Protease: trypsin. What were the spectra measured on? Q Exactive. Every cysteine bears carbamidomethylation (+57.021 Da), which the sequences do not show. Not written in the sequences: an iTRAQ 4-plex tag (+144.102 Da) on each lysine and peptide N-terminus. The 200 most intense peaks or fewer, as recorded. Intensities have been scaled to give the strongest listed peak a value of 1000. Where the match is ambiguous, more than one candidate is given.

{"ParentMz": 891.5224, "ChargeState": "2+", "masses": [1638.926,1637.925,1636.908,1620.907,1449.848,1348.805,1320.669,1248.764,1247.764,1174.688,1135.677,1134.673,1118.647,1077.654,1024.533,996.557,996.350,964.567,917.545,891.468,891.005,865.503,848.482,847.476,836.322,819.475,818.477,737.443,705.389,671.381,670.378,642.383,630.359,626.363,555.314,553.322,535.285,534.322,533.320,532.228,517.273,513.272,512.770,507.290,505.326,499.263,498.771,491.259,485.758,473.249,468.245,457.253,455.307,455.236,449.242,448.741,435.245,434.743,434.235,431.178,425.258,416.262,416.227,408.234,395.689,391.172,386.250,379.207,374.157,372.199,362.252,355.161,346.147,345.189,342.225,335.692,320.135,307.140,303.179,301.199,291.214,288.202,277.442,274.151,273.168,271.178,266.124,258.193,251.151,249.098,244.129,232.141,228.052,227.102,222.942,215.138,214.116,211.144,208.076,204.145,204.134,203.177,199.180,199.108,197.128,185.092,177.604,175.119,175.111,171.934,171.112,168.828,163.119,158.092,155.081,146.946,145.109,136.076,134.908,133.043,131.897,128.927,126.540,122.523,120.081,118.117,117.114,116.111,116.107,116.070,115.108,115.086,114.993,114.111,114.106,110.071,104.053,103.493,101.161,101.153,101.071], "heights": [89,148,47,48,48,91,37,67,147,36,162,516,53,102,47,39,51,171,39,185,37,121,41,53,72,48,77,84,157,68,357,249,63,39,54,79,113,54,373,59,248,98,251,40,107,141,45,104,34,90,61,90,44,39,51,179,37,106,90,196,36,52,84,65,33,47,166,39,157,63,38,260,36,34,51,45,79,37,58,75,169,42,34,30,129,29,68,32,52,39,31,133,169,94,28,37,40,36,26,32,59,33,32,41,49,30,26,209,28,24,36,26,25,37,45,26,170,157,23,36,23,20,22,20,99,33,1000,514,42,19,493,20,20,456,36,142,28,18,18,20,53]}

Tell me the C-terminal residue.
It is arginine (R).

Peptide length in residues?
Peptide length = 16 residues.

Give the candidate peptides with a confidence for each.
* STTTIGLVQALGAHLR (confidence 99%)

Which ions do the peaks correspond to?
Q immonium: 101.071
H immonium: 110.071
reporter ion: 114.106
reporter ion: 114.111
reporter ion: 115.108
reporter ion: 116.107
reporter ion: 116.111
reporter ion: 117.114
reporter ion M+1: 118.117
whole tag: 145.109
y1-17: 158.092
y1: 175.119
a1: 204.145
b1: 232.141
int. GAH: 266.124
y2-17: 271.178
y2: 288.202
int. LGAH: 379.207
y3-17: 408.234
b3-18: 416.227
y3: 425.258
b3: 434.235
a4: 507.290
b4-18: 517.273
b4: 535.285
y5: 553.322
b5-18: 630.359
b6: 705.389
y7: 737.443
b7: 818.477
b7 M+1: 819.475
y8: 865.503
b8: 917.545
y9: 964.567
y10: 1077.654
y11: 1134.673
y11 M+1: 1135.677
y12: 1247.764
y12 M+1: 1248.764
y13: 1348.805
y14: 1449.848